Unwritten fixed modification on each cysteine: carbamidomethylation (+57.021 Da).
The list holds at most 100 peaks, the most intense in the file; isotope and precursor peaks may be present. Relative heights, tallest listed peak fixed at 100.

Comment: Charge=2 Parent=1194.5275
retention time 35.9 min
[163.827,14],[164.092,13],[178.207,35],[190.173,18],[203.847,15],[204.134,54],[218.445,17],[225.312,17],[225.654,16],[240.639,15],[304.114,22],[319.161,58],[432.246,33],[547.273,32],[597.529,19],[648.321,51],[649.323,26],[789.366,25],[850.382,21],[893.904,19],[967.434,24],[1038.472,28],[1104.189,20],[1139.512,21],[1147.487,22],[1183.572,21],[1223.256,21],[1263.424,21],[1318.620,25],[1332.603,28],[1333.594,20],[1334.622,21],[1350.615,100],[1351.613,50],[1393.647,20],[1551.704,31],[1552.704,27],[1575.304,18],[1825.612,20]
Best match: VSTDYDGVSNPNTATW[Dioxidation]TDIDGK (prob. 40%); else other (prob. 60%)
Observed mass: 2387.040 Da
Assigned peaks: y2 204.13, internal-STD 304.11, y3 319.16, y4 432.25, y5 547.27, y6 648.32, y6 13C 649.32, y8 967.43, y9 1038.47, y10 1139.51, y12-H2O 1332.60, y12 1350.62, y12 13C 1351.61, y14 1551.70, y14 13C 1552.70

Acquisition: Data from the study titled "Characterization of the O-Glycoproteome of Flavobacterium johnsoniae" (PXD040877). Species of origin: Flavobacterium johnsoniae UW101. Recorded for this sample: strain: UW101; extract: SDS-PAGE gel bands, trypsin digest. The proteins had been digested by trypsin. Spectra were acquired on Orbitrap Fusion Lumos.